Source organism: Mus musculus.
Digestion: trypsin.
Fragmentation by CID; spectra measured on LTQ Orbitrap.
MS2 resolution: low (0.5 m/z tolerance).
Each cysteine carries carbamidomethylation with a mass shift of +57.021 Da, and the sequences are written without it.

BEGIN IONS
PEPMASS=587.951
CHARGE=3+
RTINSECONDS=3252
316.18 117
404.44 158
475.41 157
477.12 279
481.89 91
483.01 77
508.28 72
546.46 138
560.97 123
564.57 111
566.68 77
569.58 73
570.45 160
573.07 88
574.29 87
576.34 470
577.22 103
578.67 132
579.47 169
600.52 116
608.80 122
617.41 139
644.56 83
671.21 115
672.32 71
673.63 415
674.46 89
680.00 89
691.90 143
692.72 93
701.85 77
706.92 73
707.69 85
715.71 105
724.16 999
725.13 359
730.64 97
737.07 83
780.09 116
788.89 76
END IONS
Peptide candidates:
1) WETPYM[Oxidation]HALAAAAASR (confidence 0.99)
Mods: oxidation on M6
Theoretical neutral mass: 1760.8304 Da
Share of listed intensity explained: 42%
Bond coverage: 7 of 15
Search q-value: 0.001
Protein match: Guanidinoacetate N-methyltransferase (Gamt, O35969)
Position in protein: 45-60
Species: Mus musculus
Observed mass: 1760.831 Da
Order not fixed by the main ion series: W1-E2, P4-A8, A13-R16
Peak assignments:
316.18	b2
404.44	y4
475.41	y5
546.46	y6
564.57	b9-H2O^2+
608.80	b10^2+
617.41	y7
644.56	b11^2+
673.63	y13^2+
680.00	b12^2+
724.16	y14^2+
730.64	y8